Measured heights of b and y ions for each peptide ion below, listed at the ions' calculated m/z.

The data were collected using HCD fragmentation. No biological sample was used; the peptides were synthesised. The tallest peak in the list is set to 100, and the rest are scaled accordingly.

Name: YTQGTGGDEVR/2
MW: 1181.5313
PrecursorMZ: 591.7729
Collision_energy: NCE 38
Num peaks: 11
175.119 22 y1
265.118 9 b2
274.187 36 y2
403.230 30 y3
518.257 8 y4
575.278 23 y5
632.300 53 y6
733.348 28 y7
790.369 100 y8
918.428 33 y9
1019.475 10 y10

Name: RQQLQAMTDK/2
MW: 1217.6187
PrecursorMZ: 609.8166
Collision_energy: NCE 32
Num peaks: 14
147.113 100 y1
262.140 79 y2
327.688 21 b5²⁺
363.187 71 y3
413.226 14 b3
479.250 14 b8²⁺
494.228 21 y4
526.310 21 b4
565.265 29 y5
654.368 57 b5
725.405 79 b6
856.446 79 b7
957.493 43 b8
1072.520 93 b9

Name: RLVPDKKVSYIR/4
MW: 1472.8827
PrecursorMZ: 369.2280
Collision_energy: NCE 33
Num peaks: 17
175.119 21 y1
270.192 100 b2
288.203 20 y2
369.217 9 y9³⁺
369.261 36 b3
383.235 5 y6²⁺
447.282 13 y7²⁺
451.266 15 y3
504.795 9 y8²⁺
538.298 39 y4
553.322 11 y9²⁺
581.341 6 b5
637.367 45 y5
709.436 2 b6
765.462 29 y6
893.557 6 y7
1008.584 6 y8

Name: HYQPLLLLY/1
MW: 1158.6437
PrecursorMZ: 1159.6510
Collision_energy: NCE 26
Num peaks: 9
301.130 10 b2
429.188 39 b3
639.325 21 b5
731.470 46 y6
752.409 54 b6
859.529 16 y7
865.493 86 b7
978.577 100 b8
1022.592 2 y8

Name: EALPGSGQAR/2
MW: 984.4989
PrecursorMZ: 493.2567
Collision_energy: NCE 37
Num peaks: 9
175.119 8 y1
201.087 34 b2
246.156 2 y2
336.675 36 y7²⁺
431.236 5 y4
518.268 14 y5
575.290 46 y6
672.342 100 y7
785.426 3 y8